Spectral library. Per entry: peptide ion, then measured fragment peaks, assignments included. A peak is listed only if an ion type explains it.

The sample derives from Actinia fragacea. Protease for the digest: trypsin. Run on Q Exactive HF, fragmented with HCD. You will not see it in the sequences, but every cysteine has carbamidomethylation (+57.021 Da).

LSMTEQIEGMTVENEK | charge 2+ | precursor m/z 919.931
(102.056,7) "imm(E)"
(104.053,51) "imm(M)"
(129.103,16) "y1-H2O"
(147.113,15) "y1"
(173.129,12) "a2"
(191.085,8) "internal-SM-CO"
(201.123,27) "b2"
(215.085,12) "internal-MT-H2O"
(219.080,7) "internal-SM"
(231.098,18) "internal-TE"
(233.096,11) "internal-MT"
(240.098,6) "internal-EQ-H2O"
(258.109,12) "internal-EQ"
(258.146,8) "y2-H2O"
(276.156,9) "y2"
(302.117,14) "internal-SMT-H2O"
(314.153,20) "b3-H2O"
(320.128,10) "internal-SMT"
(341.145,6) "internal-TEQ-H2O"
(344.128,8) "internal-MTE-H2O"
(359.156,27) "internal-TEQ"
(362.138,8) "internal-MTE"
(373.172,9) "y3-NH3"
(390.198,36) "y3"
(415.200,12) "b4-H2O"
(433.212,15) "b4"
(472.239,6) "internal-TEQI"
(490.196,11) "internal-MTEQ"
(501.230,19) "y4-H2O"
(519.242,53) "y4"
(544.243,13) "b5-H2O"
(562.254,9) "b5"
(618.308,26) "y5"
(630.301,7) "y11-H2O++"
(672.302,17) "b6-H2O"
(690.314,16) "b6"
(719.356,40) "y6"
(850.397,12) "y7"
(907.418,83) "y8"
(1018.454,22) "y9-H2O"
(1036.461,100) "y9"
(1149.543,57) "y10"
(1260.579,30) "y11-NH3"
(1277.599,27) "y11"
(1406.639,23) "y12"
(1507.691,16) "y13"
Confidence: 99%

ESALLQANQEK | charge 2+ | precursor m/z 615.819
(101.071,100) "imm(Q)"
(102.055,19) "a1"
(129.102,66) "y1-H2O"
(130.086,34) "y1-NH3"
(147.112,85) "y1"
(189.086,13) "a2"
(199.070,26) "b2-H2O"
(258.143,22) "y2-H2O"
(270.107,37) "b3-H2O"
(276.154,18) "y2"
(288.117,43) "b3"
(313.185,22) "internal-LQA"
(383.191,31) "b4-H2O"
(518.253,21) "y4"
(589.291,42) "y5"
(606.810,43) "precursor-H2O++"
(700.321,35) "y6-NH3"
(717.347,58) "y6"
(830.432,73) "y7"
(943.513,21) "y8"
Confidence: 99%

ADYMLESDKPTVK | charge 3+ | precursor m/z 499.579
(104.053,14) "imm(M)"
(129.102,31) "y1-H2O"
(130.086,33) "y1-NH3"
(136.075,100) "imm(Y)"
(147.112,23) "y1"
(159.076,42) "a2"
(187.070,36) "b2"
(229.153,56) "y2-NH3"
(350.132,10) "b3"
(410.135,12) "internal-DYM"
(443.235,9) "y8-H2O++"
(444.279,39) "y4"
(452.239,9) "y8++"
(508.782,26) "y9++"
(572.373,21) "y5"
(574.301,18) "y10++"
(655.833,10) "y11++"
(774.430,39) "y7"
(885.465,18) "y8-H2O"
(903.473,43) "y8"
(1016.556,35) "y9"
Confidence: 99%

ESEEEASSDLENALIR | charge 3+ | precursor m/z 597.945
(102.055,64) "a1"
(158.092,21) "y1-NH3"
(175.118,53) "y1"
(199.070,16) "b2-H2O"
(217.081,16) "b2"
(288.202,23) "y2"
(328.113,13) "b3-H2O"
(346.122,11) "b3"
(401.284,36) "y3"
(457.154,14) "b4-H2O"
(472.321,35) "y4"
(586.193,13) "b5-H2O"
(586.363,100) "y5"
(675.243,15) "b6"
(698.378,13) "y6-NH3"
(715.405,72) "y6"
(828.489,24) "y7"
(943.511,16) "y8"
(964.333,13) "b9"
Confidence: 99%

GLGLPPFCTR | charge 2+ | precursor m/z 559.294
(120.080,9) "imm(F)"
(143.117,22) "a2"
(171.112,18) "b2"
(175.118,6) "y1"
(183.148,7) "internal-LP-CO"
(211.143,5) "internal-LP"
(228.133,43) "b3"
(313.222,17) "a4"
(340.661,9) "y5++"
(341.217,2) "b4"
(389.187,41) "y6++"
(474.238,5) "y8++"
(583.260,3) "y4"
(680.315,20) "y5"
(760.340,7) "y6-NH3"
(777.366,100) "y6"
(947.471,11) "y8"
Confidence: 99%

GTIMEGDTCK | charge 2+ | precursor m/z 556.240
(102.055,11) "imm(E)"
(104.053,57) "imm(M)"
(129.102,69) "y1-H2O"
(131.081,22) "a2"
(133.043,14) "imm(C(cam))"
(141.065,10) "b2-H2O"
(147.112,18) "y1"
(159.076,16) "b2"
(254.149,67) "b3-H2O"
(272.160,18) "b3"
(307.142,41) "y2"
(408.189,45) "y3"
(523.213,10) "y4"
(580.236,71) "y5"
(691.265,22) "y6-H2O"
(709.278,81) "y6"
(840.318,100) "y7"
(953.400,15) "y8"
Confidence: 99%